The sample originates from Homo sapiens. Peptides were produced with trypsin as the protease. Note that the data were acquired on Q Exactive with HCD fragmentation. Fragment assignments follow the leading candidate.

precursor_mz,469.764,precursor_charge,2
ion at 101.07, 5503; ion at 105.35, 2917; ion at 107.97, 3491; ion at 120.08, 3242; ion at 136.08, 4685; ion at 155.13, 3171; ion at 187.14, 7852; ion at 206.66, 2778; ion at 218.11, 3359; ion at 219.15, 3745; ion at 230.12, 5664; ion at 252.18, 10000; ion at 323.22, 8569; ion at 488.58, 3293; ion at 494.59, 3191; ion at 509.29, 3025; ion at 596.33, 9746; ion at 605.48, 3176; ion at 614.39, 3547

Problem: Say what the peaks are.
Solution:
252.18: y(2)
596.33: y(5)
323.22: y(3)
230.12: b(3)
101.07: a(2)
155.13: y(1)

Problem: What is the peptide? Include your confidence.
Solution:
#1 GATLSWAPK[+8.0142] - 99%

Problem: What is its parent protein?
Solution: Rho GTPase-activating protein 27 (ARHGAP27, Q6ZUM4), residues 563 to 571.

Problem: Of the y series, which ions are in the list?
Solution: y1, y2, y3 and y5.